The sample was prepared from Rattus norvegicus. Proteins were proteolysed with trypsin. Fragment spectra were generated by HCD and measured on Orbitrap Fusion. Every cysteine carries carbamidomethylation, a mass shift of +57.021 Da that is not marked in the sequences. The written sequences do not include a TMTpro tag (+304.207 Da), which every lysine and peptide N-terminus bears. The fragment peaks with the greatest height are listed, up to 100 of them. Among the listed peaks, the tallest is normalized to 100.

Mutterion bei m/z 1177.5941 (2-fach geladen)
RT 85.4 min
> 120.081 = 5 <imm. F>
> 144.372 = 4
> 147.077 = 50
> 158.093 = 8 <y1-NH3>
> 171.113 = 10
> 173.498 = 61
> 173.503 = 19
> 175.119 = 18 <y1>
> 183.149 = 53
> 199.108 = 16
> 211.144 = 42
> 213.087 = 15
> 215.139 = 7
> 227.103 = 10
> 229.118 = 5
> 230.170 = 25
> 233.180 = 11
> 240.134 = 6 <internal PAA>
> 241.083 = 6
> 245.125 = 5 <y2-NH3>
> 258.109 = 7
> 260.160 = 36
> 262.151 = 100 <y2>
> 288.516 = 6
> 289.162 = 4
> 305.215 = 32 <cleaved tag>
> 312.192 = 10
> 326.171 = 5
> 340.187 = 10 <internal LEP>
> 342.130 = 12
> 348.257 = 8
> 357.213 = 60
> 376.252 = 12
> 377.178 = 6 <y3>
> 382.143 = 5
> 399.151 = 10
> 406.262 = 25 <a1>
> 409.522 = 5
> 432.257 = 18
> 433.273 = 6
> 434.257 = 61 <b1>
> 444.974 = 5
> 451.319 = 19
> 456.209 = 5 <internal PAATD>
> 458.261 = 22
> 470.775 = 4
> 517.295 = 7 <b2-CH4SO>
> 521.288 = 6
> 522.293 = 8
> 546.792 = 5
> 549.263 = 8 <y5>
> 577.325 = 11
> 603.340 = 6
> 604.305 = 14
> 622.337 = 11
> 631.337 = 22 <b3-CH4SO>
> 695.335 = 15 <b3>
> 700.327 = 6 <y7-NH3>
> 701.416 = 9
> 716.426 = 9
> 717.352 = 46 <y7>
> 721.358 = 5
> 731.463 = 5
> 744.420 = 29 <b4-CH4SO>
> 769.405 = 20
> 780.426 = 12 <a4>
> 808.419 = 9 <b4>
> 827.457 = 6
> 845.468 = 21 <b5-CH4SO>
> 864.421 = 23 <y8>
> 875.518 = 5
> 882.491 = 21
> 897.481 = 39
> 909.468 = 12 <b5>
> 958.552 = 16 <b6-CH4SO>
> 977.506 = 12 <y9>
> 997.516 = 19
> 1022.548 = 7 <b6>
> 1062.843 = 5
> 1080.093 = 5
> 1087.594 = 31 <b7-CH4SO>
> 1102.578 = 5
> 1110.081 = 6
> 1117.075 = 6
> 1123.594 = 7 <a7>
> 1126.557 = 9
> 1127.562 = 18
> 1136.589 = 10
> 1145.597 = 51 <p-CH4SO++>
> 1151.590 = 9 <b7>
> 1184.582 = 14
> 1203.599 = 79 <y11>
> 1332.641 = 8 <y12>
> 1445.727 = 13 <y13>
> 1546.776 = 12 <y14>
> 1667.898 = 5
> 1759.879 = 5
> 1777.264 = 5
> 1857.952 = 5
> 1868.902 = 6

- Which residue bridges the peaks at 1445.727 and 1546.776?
  The two peaks differ by 101.049; this matches threonine (T), residue mass 101.048.

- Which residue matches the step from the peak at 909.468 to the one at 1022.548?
  Peak-to-peak difference 113.080; matches leucine or isoleucine (L/I), residue mass 113.084.

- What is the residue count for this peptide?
  The peptide is 18 residues long.

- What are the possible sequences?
  EM(ox)NLTLEPEIFPAATDSR, confident, 99%

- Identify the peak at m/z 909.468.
  For m/z 909.468, the assignment is b5: the first 5 residues (EMNLT), charge 1+.

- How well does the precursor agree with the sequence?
  theoretical_mz=1177.5971; error=-2.5 ppm.

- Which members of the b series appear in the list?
  b1, b3, b4, b5, b6 and b7.

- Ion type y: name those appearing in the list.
  y1, y2, y3, y5, y7, y8, y9, y11, y12, y13 and y14.